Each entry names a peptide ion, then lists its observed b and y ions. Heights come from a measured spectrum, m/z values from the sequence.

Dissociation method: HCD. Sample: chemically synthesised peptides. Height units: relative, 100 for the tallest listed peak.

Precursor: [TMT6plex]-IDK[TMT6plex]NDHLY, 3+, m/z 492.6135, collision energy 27
182.081 / 2 [y1]
295.165 / 9 [y2]
458.281 / 1 [b2]
465.295 / 2 [b4 2+]
522.808 / 79 [b5 2+]
591.338 / 100 [b6 2+]
647.880 / 2 [b7 2+]

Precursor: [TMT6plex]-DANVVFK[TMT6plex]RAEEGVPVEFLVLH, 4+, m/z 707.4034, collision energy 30
156.077 / 100 [y1]
269.161 / 38 [y2]
345.197 / 2 [b1]
368.229 / 6 [y3]
463.619 / 2 [b8 3+]
477.276 / 5 [y8 2+]
530.312 / 2 [b10 3+]
573.326 / 5 [b11 3+]
592.333 / 3 [b12 3+]
625.356 / 21 [b13 3+]
628.382 / 2 [y5]
629.346 / 1 [b4]
657.707 / 6 [b14 3+]
690.730 / 17 [b15 3+]
733.423 / 7 [y17 3+]
733.744 / 84 [b16 3+]
757.424 / 2 [y6]
782.767 / 82 [b17 3+]
820.461 / 47 [b18 3+]
853.484 / 16 [b19 3+]
859.486 / 1 [b11 2+]
887.996 / 2 [b12 2+]
891.179 / 6 [b20 3+]
937.530 / 10 [b13 2+]
953.545 / 2 [y8]
1035.591 / 2 [b15 2+]
1100.112 / 10 [b16 2+]
1173.646 / 8 [b17 2+]
1230.189 / 3 [b18 2+]
1279.723 / 1 [b19 2+]

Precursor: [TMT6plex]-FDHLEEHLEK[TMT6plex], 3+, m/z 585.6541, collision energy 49
315.166 / 14 [b3 2+]
371.708 / 2 [b4 2+]
376.276 / 19 [y1]
377.239 / 11 [b1]
378.234 / 2 [y4 2+]
436.229 / 2 [b5 2+]
492.266 / 100 [b2]
505.318 / 22 [y2]
618.402 / 14 [y3]
629.324 / 41 [b3]
742.409 / 7 [b4]
755.461 / 2 [y4]
871.451 / 7 [b5]
1000.494 / 2 [b6]

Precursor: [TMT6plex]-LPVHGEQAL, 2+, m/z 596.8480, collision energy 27
132.102 / 2 [y1]
203.139 / 1 [y2]
331.198 / 6 [y3]
338.721 / 5 [b4 2+]
343.254 / 10 [b1]
367.232 / 6 [b5 2+]
431.753 / 25 [b6 2+]
495.782 / 96 [b7 2+]
531.301 / 100 [b8 2+]
539.375 / 15 [b3]
654.321 / 7 [y6]
676.434 / 20 [b4]
733.456 / 3 [b5]
850.442 / 4 [y8]
862.498 / 10 [b6]

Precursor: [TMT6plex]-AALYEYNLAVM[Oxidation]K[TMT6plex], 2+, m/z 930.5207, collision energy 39
301.207 / 66 [b1]
372.244 / 100 [b2]
376.276 / 34 [y1]
485.328 / 80 [b3]
523.311 / 2 [y2]
622.380 / 1 [y3]
648.392 / 39 [b4]
777.434 / 61 [b5]
940.498 / 22 [b6]
1054.541 / 34 [b7]
1167.625 / 11 [b8]
1238.662 / 7 [b9]
1337.730 / 2 [b10]

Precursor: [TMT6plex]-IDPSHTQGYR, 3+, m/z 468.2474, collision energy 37
175.119 / 13 [y1]
338.182 / 1 [y2]
343.254 / 12 [b1]
381.188 / 10 [y6 2+]
390.216 / 3 [b5 2+]
395.204 / 13 [y3]
424.704 / 4 [y7 2+]
440.740 / 3 [b6 2+]
458.281 / 100 [b2]
473.230 / 7 [y8 2+]
523.262 / 22 [y4]
533.280 / 1 [b8 2+]
555.334 / 7 [b3]
624.310 / 52 [y5]
642.366 / 35 [b4]
761.369 / 10 [y6]
848.401 / 7 [y7]
945.454 / 3 [y8]

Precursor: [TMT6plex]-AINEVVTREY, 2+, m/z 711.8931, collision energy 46
182.081 / 13 [y1]
301.207 / 71 [b1]
311.124 / 2 [y2]
414.291 / 34 [b2]
467.225 / 9 [y3]
528.334 / 54 [b3]
556.835 / 1 [b8 2+]
568.273 / 7 [y4]
657.377 / 100 [b4]
667.341 / 4 [y5]
756.445 / 27 [b5]
766.409 / 9 [y6]
855.514 / 5 [b6]
895.452 / 3 [y7]
956.561 / 2 [b7]
1009.495 / 4 [y8]
1122.579 / 3 [y9]

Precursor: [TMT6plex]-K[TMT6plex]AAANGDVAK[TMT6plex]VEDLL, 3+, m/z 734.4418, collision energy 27
132.102 / 3 [y1]
245.186 / 6 [y2]
294.218 / 9 [b1 2+]
329.736 / 3 [b2 2+]
365.255 / 21 [b3 2+]
400.773 / 18 [b4 2+]
457.795 / 24 [b5 2+]
486.306 / 9 [b6 2+]
543.819 / 100 [b7 2+]
587.428 / 6 [b1]
588.324 / 3 [y5]
593.353 / 47 [b8 2+]
628.872 / 29 [b9 2+]
701.393 / 3 [y11 2+]
772.430 / 3 [y13 2+]
807.501 / 24 [b10 2+]
857.035 / 12 [b11 2+]
921.556 / 6 [b12 2+]
945.582 / 12 [y6]
979.070 / 12 [b13 2+]
1016.619 / 18 [y7]
1035.612 / 3 [b14 2+]
1115.687 / 15 [y8]
1287.736 / 3 [y10]
1472.816 / 3 [y12]

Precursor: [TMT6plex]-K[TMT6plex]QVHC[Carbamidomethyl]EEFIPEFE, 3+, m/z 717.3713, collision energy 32
148.060 / 11 [y1]
295.129 / 29 [y2]
407.781 / 2 [b3 2+]
424.171 / 1 [y3]
476.311 / 10 [b4 2+]
521.224 / 27 [y4]
556.326 / 8 [b5 2+]
587.428 / 2 [b1]
620.847 / 16 [b6 2+]
685.369 / 83 [b7 2+]
715.487 / 2 [b2]
758.903 / 100 [b8 2+]
814.555 / 3 [b3]
815.445 / 34 [b9 2+]
863.971 / 1 [b10 2+]
928.492 / 4 [b11 2+]
951.614 / 2 [b4]

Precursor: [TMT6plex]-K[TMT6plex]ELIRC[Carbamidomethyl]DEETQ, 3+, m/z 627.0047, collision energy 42
147.076 / 100 [y1]
248.124 / 39 [y2]
294.218 / 13 [b1 2+]
358.739 / 57 [b2 2+]
415.281 / 52 [b3 2+]
471.823 / 36 [b4 2+]
549.874 / 17 [b5 2+]
587.428 / 7 [b1]
629.889 / 6 [b6 2+]
687.402 / 81 [b7 2+]
716.471 / 7 [b2]
751.924 / 35 [b8 2+]
816.445 / 32 [b9 2+]
829.555 / 4 [b3]
866.969 / 3 [b10 2+]
942.639 / 6 [b4]
1050.452 / 3 [y8]
1163.536 / 6 [y9]

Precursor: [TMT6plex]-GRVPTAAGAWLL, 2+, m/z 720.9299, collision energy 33
245.186 / 10 [y2]
431.265 / 2 [y3]
441.772 / 3 [b7 2+]
443.293 / 2 [b2]
470.282 / 5 [b8 2+]
505.801 / 31 [b9 2+]
542.361 / 2 [b3]
598.841 / 100 [b10 2+]
655.383 / 66 [b11 2+]
811.499 / 1 [b6]
882.536 / 2 [b7]
899.499 / 1 [y9]
939.557 / 2 [b8]
1010.594 / 18 [b9]
1196.674 / 9 [b10]

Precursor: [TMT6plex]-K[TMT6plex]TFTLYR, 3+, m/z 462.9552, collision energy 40
175.119 / 100 [y1]
294.218 / 9 [b1 2+]
338.182 / 11 [y2]
344.742 / 22 [b2 2+]
418.276 / 46 [b3 2+]
451.266 / 11 [y3]
468.800 / 67 [b4 2+]
525.342 / 16 [b5 2+]
552.314 / 14 [y4]
587.428 / 3 [b1]
699.382 / 11 [y5]
800.430 / 22 [y6]
835.544 / 2 [b3]
936.592 / 4 [b4]

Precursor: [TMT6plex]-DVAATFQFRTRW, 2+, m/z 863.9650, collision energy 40
205.097 / 6 [y1]
345.197 / 100 [b1]
361.198 / 6 [y2]
444.266 / 28 [b2]
462.246 / 8 [y3]
515.303 / 28 [b3]
586.340 / 18 [b4]
633.346 / 4 [b9 2+]
683.869 / 5 [b10 2+]
687.387 / 19 [b5]
691.870 / 18 [y11 2+]
761.920 / 11 [b11 2+]
834.456 / 11 [b6]
962.514 / 8 [b7]
1109.583 / 4 [b8]
1366.732 / 8 [b10]

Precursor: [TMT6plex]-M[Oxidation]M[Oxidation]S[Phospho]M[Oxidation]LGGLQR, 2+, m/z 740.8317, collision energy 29
175.119 / 100 [y1]
303.178 / 34 [y2]
377.206 / 43 [b1]
416.262 / 14 [y3]
473.283 / 49 [y4]
524.241 / 9 [b2]
530.305 / 74 [y5]
643.389 / 40 [y6]
790.424 / 49 [y7]
951.359 / 14 [b5]
957.422 / 7 [y8]